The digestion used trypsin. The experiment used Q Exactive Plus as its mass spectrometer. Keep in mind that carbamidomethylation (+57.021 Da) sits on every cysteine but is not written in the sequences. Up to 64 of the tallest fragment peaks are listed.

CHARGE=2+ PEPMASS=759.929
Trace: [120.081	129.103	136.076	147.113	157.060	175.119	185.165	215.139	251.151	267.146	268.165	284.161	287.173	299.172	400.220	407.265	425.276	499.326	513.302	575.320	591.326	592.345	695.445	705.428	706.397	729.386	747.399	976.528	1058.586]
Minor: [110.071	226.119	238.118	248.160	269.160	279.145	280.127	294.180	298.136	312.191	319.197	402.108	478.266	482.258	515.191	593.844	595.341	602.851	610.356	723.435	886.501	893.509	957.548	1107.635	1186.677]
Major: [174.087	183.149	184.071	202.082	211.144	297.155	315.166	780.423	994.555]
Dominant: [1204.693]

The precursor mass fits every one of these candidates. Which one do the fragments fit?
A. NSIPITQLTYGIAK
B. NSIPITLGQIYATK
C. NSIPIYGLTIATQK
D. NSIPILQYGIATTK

Which one? B, NSIPITLGQIYATK.

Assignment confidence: 99%
What each peak is:
- y1, 147.113
- y2, 248.160
- y3, 319.197
- y4, 482.258
- y5, 595.341
- y7, 780.423
- y8, 893.509
- y9, 994.555
- y10, 1107.635
- y11, 1204.693
- y11++, 602.851
- b2, 202.082
- b3, 315.166
- y1-H2O, 129.103
- y11-H2O, 1186.677
- y11-H2O++, 593.844
- b2-H2O, 184.071
- b3-H2O, 297.155
- b3-NH3, 298.136
- a2, 174.087
- a3, 287.173
- IP-CO internal, 183.149
- IP internal, 211.144
- IT internal, 215.139
- PIT-H2O internal, 294.180
- LGQ internal, 299.172
- PIT internal, 312.191
- TLGQ internal, 400.220
- IPIT internal, 425.276
- PITLGQ internal, 610.356
- Imm-Y, 136.076